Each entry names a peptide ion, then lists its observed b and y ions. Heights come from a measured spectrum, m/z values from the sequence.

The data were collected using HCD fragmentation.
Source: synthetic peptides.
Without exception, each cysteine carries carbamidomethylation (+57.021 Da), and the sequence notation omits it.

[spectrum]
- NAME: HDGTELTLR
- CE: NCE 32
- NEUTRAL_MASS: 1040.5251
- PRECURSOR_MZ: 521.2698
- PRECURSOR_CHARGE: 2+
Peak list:
175.1190 [15] "y1"
253.0931 [71] "b2"
288.2030 [2] "y2"
310.1146 [3] "b3"
389.2507 [4] "y3"
411.1623 [2] "b4"
502.3347 [12] "y4"
540.2049 [4] "b5"
631.3774 [7] "y5"
653.2889 [3] "b6"
732.4250 [8] "y6"
754.3366 [3] "b7"
789.4465 [86] "y7"
867.4207 [1] "b8"
904.4734 [100] "y8"

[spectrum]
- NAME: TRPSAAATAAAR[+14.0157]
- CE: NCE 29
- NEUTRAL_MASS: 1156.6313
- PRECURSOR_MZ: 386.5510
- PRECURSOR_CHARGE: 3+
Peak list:
189.1346 [34] "y1"
252.1505 [3] "y5++"
257.1426 [4] "b5++"
258.1561 [12] "b2"
260.1717 [21] "y2"
292.6612 [14] "b6++"
328.1797 [4] "b7++"
331.2088 [89] "y3"
378.7036 [3] "b8++"
402.2459 [71] "y4"
442.2408 [14] "b4"
503.2936 [62] "y5"
513.2780 [87] "b5"
574.3307 [23] "y6"
584.3151 [100] "b6"
655.3522 [53] "b7"
756.3999 [5] "b8"

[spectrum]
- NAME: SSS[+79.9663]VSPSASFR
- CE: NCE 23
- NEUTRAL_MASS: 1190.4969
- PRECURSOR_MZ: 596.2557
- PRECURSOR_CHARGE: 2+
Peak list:
175.0713 [6] "b2"
175.1190 [3] "y1"
322.1874 [3] "y2"
332.6743 [4] "y6++"
342.0697 [6] "b3"
376.1903 [3] "y7++"
409.2194 [8] "y3"
441.1381 [3] "b4"
480.2565 [4] "y4"
509.2237 [4] "y9++"
528.1701 [20] "b5"
567.2885 [6] "y5"
664.3413 [100] "y6"
751.3734 [96] "y7"
850.4418 [16] "y8"
1017.4401 [8] "y9"

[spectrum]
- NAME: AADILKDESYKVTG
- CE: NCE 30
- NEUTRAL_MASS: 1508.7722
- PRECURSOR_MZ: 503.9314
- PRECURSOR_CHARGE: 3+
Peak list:
143.0815 [100] "b2"
177.0870 [39] "y2"
258.1085 [56] "b3"
276.1554 [13] "y3"
284.1605 [1] "y5++"
327.6765 [1] "y6++"
371.1925 [8] "b4"
404.2504 [18] "y4"
484.2766 [3] "b5"
513.7587 [38] "y9++"
567.3137 [14] "y5"
570.3008 [65] "y10++"
626.8428 [33] "y11++"
654.3457 [12] "y6"
667.3535 [3] "b12++"
684.3563 [97] "y12++"
719.8748 [32] "y13++"
727.3985 [3] "b7"
783.3883 [7] "y7"
856.4411 [2] "b8"
898.4153 [24] "y8"
1026.5103 [13] "y9"
1139.5942 [5] "y10"

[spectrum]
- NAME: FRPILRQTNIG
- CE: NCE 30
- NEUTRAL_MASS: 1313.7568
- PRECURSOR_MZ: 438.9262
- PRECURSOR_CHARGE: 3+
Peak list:
189.1234 [3] "y2"
304.1768 [5] "b2"
392.2531 [3] "b6++"
456.2823 [4] "b7++"
506.8062 [9] "b8++"
514.3137 [5] "b4"
563.8276 [100] "b9++"
620.3697 [2] "b10++"

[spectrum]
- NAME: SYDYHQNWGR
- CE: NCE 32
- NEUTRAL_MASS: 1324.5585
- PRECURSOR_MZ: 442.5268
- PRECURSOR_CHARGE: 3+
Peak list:
175.1190 [14] "y1"
232.1404 [18] "y2"
251.1026 [38] "b2"
366.1296 [4] "b3"
399.1937 [100] "y6++"
418.2197 [18] "y3"
480.7254 [24] "y7++"
532.2626 [52] "y4"
538.2388 [34] "y8++"
619.7705 [6] "y9++"
660.3212 [86] "y5"
797.3801 [24] "y6"
960.4435 [2] "y7"

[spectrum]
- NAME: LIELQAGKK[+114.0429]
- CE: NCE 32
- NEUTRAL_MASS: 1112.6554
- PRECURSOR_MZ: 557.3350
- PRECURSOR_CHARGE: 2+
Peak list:
227.1754 [72] "b2"
261.1557 [24] "y1"
356.2180 [51] "b3"
389.2507 [19] "y2"
446.2722 [48] "y3"
469.3021 [7] "b4"
517.3093 [68] "y4"
645.3679 [32] "y5"
758.4519 [56] "y6"
887.4945 [100] "y7"
1000.5786 [10] "y8"

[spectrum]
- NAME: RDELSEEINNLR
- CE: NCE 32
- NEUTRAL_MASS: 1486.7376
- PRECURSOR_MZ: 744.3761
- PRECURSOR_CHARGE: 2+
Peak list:
175.1190 [100] "y1"
272.1353 [38] "b2"
288.2030 [19] "y2"
401.1779 [30] "b3"
402.2459 [11] "y3"
514.2620 [13] "b4"
601.2940 [20] "b5"
629.3729 [44] "y5"
657.3203 [12] "b11++"
730.3366 [25] "b6"
758.4155 [31] "y6"
859.3792 [61] "b7"
887.4581 [9] "y7"
972.4633 [29] "b8"
1086.5062 [30] "b9"
1087.5742 [43] "y9"
1200.5491 [26] "b10"
1216.6168 [30] "y10"
1313.6332 [25] "b11"
1331.6438 [33] "y11"

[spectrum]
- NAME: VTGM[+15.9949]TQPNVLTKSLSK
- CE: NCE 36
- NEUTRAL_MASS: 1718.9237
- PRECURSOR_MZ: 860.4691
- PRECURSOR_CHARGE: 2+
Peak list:
147.1128 [13] "y1"
201.1234 [12] "b2"
234.1448 [24] "y2"
258.1448 [15] "b3"
347.2289 [8] "y3"
405.1802 [10] "b4"
434.2609 [22] "y4"
506.2279 [3] "b5"
543.8295 [8] "y10++"
562.3559 [18] "y5"
634.2865 [4] "b6"
663.4036 [32] "y6"
776.4876 [25] "y7"
845.3822 [3] "b8"
875.5560 [4] "y8"
989.5990 [4] "y9"
1086.6517 [100] "y10"
1214.7103 [3] "y11"
1315.7579 [8] "y12"

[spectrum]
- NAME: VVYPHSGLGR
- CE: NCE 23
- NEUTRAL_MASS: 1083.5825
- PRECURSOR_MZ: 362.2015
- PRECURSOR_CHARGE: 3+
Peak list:
199.1441 [14] "b2"
313.6721 [85] "y6++"
362.1985 [100] "y7++"
402.2459 [5] "y4"
443.7301 [76] "y8++"
489.2780 [20] "y5"
493.2643 [27] "y9++"
626.3369 [11] "y6"
723.3896 [14] "y7"

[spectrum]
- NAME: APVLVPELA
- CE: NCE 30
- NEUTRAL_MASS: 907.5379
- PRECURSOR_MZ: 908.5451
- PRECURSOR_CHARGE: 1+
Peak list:
169.0972 [8] "b2"
203.1390 [4] "y2"
268.1656 [38] "b3"
332.1816 [2] "y3"
381.2496 [100] "b4"
429.2344 [61] "y4"
480.3181 [57] "b5"
528.3028 [7] "y5"
706.4134 [1] "b7"
819.4974 [3] "b8"

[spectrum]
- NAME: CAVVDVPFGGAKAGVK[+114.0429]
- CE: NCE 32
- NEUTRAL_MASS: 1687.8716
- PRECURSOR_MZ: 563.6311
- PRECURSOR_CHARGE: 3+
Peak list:
131.0815 [2] "y1++"
232.0750 [77] "b2"
261.1557 [49] "y1"
331.1435 [98] "b3"
344.2110 [6] "y6++"
360.2242 [6] "y2"
372.7218 [5] "y7++"
417.2456 [8] "y3"
430.2119 [21] "b4"
474.7667 [5] "y9++"
488.2827 [21] "y4"
523.2931 [85] "y10++"
545.2388 [78] "b5"
572.8273 [10] "y11++"
616.3777 [6] "y5"
644.3073 [57] "b6"
665.3347 [3] "b14++"
687.4148 [20] "y6"
741.3600 [6] "b7"
744.4363 [44] "y7"
801.4577 [100] "y8"
948.5261 [45] "y9"
1045.5789 [50] "y10"
1259.6743 [3] "y12"

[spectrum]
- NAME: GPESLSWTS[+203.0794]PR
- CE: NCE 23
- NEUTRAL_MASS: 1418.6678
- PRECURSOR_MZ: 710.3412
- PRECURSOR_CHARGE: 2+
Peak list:
155.0815 [6] "b2"
272.1717 [16] "y2"
284.1241 [30] "b3"
371.1561 [11] "b4"
484.2402 [36] "b5"
562.2831 [24] "y3"
571.2722 [11] "b6"
663.3308 [39] "y4"
757.3515 [6] "b7"
849.4101 [36] "y5"
858.3992 [10] "b8"
936.4421 [100] "y6"
1049.5262 [19] "y7"
1136.5582 [18] "y8"
1265.6008 [6] "y9"